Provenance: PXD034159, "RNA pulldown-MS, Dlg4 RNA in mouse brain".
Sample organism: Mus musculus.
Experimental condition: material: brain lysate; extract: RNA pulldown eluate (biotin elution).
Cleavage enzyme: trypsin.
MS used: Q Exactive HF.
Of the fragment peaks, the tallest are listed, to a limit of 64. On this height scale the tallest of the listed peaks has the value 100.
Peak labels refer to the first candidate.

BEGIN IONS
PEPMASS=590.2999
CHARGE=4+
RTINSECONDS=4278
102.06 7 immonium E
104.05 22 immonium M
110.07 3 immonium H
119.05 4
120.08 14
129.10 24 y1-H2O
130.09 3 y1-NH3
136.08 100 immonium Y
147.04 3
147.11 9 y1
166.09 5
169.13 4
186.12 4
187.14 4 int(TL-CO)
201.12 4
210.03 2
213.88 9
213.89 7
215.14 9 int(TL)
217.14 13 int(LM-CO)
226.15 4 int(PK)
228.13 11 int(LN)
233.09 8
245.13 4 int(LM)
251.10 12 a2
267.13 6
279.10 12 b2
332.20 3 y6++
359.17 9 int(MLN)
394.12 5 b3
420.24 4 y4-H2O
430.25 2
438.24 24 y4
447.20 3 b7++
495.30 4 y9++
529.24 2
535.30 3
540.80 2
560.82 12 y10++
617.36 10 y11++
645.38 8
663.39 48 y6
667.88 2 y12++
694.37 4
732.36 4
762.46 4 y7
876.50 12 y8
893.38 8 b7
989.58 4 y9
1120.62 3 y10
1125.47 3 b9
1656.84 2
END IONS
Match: YDDLKEEMTLMLNVPKPGHK
Probability: 0.99
Calculated mass: 2357.1759 Da
Share of listed intensity explained: 80%
Cleavages seen: 12 of 19
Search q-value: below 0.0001
Source protein: Unconventional myosin-Va (Myo5a, Q99104)
Protein positions: 1092-1111
Taxon: Mus musculus
Observed mass: 2357.170 Da